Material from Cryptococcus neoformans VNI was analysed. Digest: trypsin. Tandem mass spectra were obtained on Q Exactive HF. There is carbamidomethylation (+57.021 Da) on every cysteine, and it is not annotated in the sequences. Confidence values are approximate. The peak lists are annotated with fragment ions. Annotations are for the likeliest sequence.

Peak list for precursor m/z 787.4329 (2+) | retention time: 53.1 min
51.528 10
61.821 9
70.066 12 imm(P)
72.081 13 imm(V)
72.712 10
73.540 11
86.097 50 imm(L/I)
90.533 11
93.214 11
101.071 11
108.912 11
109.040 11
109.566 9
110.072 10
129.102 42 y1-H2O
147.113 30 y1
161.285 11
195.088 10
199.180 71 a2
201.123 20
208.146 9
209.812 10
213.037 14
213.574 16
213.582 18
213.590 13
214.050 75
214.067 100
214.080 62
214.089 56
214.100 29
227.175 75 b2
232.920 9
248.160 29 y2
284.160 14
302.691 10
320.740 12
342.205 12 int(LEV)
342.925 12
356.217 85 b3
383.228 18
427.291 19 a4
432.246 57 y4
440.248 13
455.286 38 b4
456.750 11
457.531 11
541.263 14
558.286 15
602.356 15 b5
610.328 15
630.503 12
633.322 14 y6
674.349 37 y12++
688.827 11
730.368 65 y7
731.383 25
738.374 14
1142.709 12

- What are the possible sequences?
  {"ILEVFNKPSNPSTK": "secure"}